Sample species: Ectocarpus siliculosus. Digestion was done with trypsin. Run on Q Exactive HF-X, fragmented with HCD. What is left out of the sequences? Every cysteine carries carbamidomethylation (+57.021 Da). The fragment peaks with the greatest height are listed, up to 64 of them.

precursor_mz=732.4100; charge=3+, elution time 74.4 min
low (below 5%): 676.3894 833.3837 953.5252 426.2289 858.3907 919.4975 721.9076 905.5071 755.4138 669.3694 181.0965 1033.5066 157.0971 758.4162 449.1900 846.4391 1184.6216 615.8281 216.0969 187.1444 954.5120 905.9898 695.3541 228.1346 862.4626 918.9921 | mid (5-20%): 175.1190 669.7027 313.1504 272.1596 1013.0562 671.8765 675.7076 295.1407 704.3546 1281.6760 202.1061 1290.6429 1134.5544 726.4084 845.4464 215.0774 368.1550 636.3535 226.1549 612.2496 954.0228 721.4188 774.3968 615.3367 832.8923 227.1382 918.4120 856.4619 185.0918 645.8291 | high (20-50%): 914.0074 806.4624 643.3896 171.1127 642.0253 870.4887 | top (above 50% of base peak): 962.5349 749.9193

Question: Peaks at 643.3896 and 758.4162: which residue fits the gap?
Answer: The peaks are 115.0266 apart, matching asparagine (N) with deamidation with residue mass 115.0269.

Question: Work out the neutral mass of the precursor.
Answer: Subtract 1.00728 from the m/z and multiply the result by 3: 2194.208 Da.

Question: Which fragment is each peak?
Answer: 175.12 = y1, 643.39 = y6, 758.42 = y7, 845.45 = y8, 615.34 = y11^2, 671.88 = y12^2, 749.92 = y14^2, 806.46 = y15^2, 870.49 = y16^2, 914.01 = y17^2, 962.53 = y18^2, 642.03 = y18^3, 1013.06 = y19^2, 675.71 = y19^3, 171.11 = b2, 272.16 = b3, 953.53 = y18-H2O^2, 954.02 = y18-NH3^2, 726.41 = parent-H2O^3, 157.10 = int. GV, 185.09 = int. PS, 216.10 = int. SQ, 228.13 = int. QV, 295.14 = int. PSQ-H2O, 313.15 = int. PSQ

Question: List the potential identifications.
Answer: GLTPSQIGVILRDSN[+0.9840]GIAQVR (99%)